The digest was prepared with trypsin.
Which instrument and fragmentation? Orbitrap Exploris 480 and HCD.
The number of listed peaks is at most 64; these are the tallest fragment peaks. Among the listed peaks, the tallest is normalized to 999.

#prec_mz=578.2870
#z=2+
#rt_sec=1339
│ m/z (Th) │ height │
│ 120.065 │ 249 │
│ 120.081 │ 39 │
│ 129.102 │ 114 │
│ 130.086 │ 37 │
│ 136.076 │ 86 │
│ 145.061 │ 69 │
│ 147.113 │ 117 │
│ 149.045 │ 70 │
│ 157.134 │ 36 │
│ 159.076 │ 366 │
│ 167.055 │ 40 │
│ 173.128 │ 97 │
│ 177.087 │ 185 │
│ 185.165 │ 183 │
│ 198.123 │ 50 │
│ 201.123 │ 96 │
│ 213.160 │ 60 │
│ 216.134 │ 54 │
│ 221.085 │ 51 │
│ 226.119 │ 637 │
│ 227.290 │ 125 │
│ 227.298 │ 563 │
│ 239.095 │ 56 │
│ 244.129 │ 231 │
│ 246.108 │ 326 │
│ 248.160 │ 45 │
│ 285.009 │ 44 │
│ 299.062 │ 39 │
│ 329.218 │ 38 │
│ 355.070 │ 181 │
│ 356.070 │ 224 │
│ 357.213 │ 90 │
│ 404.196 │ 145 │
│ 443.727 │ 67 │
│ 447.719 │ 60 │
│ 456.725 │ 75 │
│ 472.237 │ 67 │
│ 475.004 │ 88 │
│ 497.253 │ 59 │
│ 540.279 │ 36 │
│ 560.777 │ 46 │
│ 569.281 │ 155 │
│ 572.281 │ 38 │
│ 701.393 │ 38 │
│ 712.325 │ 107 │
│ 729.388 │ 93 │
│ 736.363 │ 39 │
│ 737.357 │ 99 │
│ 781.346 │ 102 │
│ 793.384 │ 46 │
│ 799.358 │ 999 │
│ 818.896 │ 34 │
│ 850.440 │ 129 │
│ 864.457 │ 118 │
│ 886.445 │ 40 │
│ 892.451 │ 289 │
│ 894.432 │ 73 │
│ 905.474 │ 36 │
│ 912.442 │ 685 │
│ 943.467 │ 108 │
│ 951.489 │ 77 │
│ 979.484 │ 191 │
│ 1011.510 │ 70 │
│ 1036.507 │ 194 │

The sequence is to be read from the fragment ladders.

The precursor at m/z 578.2870 with charge 2+ has a neutral mass of 1154.559 Da.

From a start of water plus a proton (19.018), the y ions read from the C-terminal end:
y1 120.065: +101.047 = T
y2 177.087: +57.022 = G
y? 712.325: +535.238 = a gap of unknown composition
y? 799.358: +87.033 = S
y? 912.442: +113.084 = L/I
y? 1011.510: +99.068 = V
Step from the final y ion to the whole peptide (MH+): 144.06 = a gap that fits G + S (order open)

b ions read from the N-terminal end; the starting point is a proton (1.007):
b2 145.061: +144.054 = a gap that fits G + S (order open)
b3 244.129: +99.068 = V
b4 357.213: +113.084 = L/I
b? 729.388: +372.175 = maybe W + W
b? 892.451: +163.063 = Y
b? 979.484: +87.033 = S
b? 1036.507: +57.023 = G
MH+ less water exceeds the last b ion by 101.05, corresponding to T

Across the two ladders, b 729.388 to the complement of y 712.325: 285.14 = a gap that fits E + R, or V + W (order open)

Together the steps give [gap 144.054]VLS[gap 285.14]YSGT, with each open stretch written as its mass. L = Leu or Ile.

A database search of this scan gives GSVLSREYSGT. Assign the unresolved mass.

144.054 Da is GS, whose residues add up to 144.053.
285.14 Da is RE, whose residues add up to 285.144.
The peptide's calculated mass is 1154.557 Da.

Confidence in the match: confident, 99%
Annotation: y1 at 120.065; imm. Y at 136.076; b2 at 145.061; y2-H2O at 159.076; int. LS-CO at 173.128; y2 at 177.087; int. VL-CO at 185.165; int. LS at 201.123; int. VL at 213.160; a3 at 216.134; b3-H2O at 226.119; b3 at 244.129; y3-H2O at 246.108; a4 at 329.218; b4 at 357.213; y8-H2O(2+) at 447.719; y8(2+) at 456.725; y9-H2O(2+) at 497.253; prec-H2O(2+) at 569.281; a7 at 701.393; y6 at 712.325; b7 at 729.388; y7-H2O at 781.346; y7 at 799.358; a8 at 864.457; b8 at 892.451; y8-H2O at 894.432; y8 at 912.442; a9 at 951.489; b9 at 979.484; y9 at 1011.510; b10 at 1036.507